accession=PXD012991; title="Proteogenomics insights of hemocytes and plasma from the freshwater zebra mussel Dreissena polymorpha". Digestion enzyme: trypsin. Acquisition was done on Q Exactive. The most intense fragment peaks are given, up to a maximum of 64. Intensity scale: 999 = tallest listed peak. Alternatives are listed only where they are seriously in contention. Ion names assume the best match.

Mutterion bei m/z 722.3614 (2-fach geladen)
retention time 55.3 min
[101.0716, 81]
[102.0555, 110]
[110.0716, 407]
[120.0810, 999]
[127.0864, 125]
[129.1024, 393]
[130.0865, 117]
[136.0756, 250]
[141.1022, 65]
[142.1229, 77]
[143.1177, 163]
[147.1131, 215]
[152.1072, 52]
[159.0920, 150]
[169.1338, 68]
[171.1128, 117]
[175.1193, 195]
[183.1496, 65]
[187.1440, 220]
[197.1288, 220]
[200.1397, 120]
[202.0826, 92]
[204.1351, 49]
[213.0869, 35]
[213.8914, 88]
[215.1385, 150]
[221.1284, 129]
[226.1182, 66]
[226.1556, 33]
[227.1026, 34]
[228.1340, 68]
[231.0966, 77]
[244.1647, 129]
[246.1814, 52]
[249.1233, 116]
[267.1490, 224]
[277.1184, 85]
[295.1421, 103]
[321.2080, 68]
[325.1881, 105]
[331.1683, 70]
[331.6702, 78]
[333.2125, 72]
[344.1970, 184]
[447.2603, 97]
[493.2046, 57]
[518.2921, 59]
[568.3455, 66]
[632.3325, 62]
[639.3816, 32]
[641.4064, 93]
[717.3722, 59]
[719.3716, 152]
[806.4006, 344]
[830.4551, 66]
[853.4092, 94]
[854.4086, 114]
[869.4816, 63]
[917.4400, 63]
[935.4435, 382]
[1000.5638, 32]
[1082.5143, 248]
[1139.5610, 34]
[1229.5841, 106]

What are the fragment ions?
147.1131	y1 +K
246.1814	y2 +V
333.2125	y3 +S
447.2603	y4 +N
518.2921	y5 +A
632.3325	y6 +N
719.3716	y7 +S
806.4006	y8 +S
935.4435	y9 +E
1082.5143	y10 +F
1229.5841	y11 +F
215.1385	b2 +LT
129.1024	y1-H2O
130.0865	y1-NH3
917.4400	y9-H2O
197.1288	b2-H2O
344.1970	b3-H2O
187.1440	a2
202.0826	internal SN
221.1284	internal TF-CO
249.1233	internal TF
267.1490	internal FF-CO
277.1184	internal FE
295.1421	internal FF
102.0555	imm E
120.0810	imm F

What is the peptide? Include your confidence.
LTFFESSNANSVK
Match probability: 0.99
Runners-up: none in contention

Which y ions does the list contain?
y1, y2, y3, y4, y5, y6, y7, y8, y9, y10 and y11.

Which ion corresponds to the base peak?
The ion imm F accounts for m/z 120.0810: the immonium ion of phenylalanine.

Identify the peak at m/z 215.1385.
m/z 215.1385: b2, the first 2 residues (LT), charge 1+.